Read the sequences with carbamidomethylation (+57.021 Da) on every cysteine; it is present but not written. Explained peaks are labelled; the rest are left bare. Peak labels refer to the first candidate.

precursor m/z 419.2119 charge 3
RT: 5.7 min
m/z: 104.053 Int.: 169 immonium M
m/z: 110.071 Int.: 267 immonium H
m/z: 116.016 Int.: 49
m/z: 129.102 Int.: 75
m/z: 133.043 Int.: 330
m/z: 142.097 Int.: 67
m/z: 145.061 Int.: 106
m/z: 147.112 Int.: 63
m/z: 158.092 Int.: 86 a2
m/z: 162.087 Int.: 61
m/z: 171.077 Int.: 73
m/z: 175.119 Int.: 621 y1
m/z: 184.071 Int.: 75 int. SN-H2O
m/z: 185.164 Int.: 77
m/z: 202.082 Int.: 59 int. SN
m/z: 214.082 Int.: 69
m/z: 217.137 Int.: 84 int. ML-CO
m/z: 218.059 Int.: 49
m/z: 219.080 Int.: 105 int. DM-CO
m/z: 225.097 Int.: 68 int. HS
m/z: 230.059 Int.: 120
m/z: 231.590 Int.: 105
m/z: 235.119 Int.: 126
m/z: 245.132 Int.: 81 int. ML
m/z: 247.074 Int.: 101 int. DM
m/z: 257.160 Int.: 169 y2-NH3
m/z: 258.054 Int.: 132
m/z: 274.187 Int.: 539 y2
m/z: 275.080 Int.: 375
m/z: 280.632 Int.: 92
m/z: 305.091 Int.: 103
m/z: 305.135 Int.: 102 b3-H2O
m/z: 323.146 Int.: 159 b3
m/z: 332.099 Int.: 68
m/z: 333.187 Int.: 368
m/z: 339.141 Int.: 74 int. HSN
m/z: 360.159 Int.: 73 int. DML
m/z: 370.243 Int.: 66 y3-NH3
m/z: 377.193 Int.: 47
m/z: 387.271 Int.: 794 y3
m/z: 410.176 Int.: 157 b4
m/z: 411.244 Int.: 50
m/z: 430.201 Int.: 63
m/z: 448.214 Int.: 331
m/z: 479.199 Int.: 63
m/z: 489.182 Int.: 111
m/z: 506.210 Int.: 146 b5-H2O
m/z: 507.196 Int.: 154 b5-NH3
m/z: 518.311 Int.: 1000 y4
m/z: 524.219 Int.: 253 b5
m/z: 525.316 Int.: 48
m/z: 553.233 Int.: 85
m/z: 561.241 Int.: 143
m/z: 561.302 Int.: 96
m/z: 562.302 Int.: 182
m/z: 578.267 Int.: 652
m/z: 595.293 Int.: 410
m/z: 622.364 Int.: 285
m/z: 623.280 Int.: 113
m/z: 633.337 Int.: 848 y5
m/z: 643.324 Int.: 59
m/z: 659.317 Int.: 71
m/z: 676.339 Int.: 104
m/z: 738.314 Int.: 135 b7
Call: GQHSNVDMLVR
Probability: 0.99
Molecular formula: C51H86N18O17S
Calculated monoisotopic mass: 1254.6139 Da
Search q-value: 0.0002
Stretches of unproven order: G1-H3

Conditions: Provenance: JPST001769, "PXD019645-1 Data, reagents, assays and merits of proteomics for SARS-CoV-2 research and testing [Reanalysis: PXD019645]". Proteolysis: trypsin. Tandem mass spectra were obtained on Orbitrap Fusion Lumos.